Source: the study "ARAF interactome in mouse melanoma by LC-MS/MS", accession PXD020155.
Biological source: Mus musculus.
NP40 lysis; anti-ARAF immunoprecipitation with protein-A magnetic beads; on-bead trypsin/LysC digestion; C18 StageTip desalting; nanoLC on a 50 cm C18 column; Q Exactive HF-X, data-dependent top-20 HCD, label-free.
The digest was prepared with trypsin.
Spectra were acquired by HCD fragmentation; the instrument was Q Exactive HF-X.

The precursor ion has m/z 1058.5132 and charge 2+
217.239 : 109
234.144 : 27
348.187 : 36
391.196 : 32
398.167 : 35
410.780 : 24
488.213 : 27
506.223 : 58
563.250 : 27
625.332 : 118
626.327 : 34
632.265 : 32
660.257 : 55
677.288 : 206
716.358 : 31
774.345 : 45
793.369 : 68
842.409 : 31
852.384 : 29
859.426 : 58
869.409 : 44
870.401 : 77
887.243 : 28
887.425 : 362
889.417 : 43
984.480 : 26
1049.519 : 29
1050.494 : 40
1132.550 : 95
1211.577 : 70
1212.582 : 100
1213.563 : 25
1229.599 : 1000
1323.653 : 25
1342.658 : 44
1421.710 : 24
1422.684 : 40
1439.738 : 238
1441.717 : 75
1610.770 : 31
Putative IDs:
  FDKDGNPLPPLETNTENSK: 99%
Formula: C91H142N24O34
Precursor mass error: -0.1 ppm
Share of listed intensity explained: 78%
Bonds covered: 10 of 18
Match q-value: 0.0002
Organism: Mus musculus
Measured neutral mass: 2115.012 Da
Assigned peaks: y2 234.144; y3 348.187; b3 391.196; b4-H2O 488.213; b4 506.223; b5 563.250; b6-NH3 660.257; b6 677.288; b7 774.345; y7 793.369; a8 859.426; b8-H2O 869.409; b8-NH3 870.401; b8 887.425; b9 984.480; parent-H2O++ 1049.519; y10 1132.550; y11-H2O 1211.577; y11-NH3 1212.582; y11 1229.599; b12 1323.653; y13-H2O 1421.710; y13 1439.738